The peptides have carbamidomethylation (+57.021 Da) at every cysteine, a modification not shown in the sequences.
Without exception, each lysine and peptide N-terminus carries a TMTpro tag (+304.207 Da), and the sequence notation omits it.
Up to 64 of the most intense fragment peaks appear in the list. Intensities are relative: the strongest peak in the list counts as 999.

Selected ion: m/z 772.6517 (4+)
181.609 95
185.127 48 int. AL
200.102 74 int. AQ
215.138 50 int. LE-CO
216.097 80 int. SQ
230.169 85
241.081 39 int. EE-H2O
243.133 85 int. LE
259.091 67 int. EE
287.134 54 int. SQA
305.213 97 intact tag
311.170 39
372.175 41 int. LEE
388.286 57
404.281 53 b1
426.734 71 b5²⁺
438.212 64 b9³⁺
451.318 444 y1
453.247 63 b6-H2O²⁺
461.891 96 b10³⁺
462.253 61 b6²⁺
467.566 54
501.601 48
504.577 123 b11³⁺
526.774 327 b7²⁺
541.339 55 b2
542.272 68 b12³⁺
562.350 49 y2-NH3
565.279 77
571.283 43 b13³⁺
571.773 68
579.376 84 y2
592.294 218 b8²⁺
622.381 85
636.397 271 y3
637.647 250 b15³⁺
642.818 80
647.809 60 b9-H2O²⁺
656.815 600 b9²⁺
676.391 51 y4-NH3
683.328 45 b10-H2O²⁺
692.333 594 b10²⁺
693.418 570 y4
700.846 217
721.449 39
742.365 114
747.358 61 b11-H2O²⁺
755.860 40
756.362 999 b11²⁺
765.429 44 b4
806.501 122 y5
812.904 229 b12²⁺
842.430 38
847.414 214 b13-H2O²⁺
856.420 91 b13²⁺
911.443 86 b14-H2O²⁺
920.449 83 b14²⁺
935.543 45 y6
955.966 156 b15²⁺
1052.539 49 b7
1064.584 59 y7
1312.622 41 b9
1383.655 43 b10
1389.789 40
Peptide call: VHSHSAEMEAQLSQALEELGGQK (very strong)
Mods: only the fixed ones
Theoretical neutral mass: 3086.5952 Da
Mass error: -5.7 ppm
Backbone bonds with an ion: 21 of 22
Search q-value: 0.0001
Source protein: Mitotic spindle assembly checkpoint protein MAD1 (MAD1L1, Q9Y6D9)
Measured neutral mass: 3086.578 Da

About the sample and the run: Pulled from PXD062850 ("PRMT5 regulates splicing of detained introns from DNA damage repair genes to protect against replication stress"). Organism of origin: Homo sapiens. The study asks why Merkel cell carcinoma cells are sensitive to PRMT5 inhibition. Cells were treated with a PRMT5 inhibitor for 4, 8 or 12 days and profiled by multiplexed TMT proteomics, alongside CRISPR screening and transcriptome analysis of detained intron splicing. Experimental condition: material: Merkel cell carcinoma cells. Peptides were generated by digestion with trypsin. Instrument = Orbitrap Eclipse; fragmentation = HCD.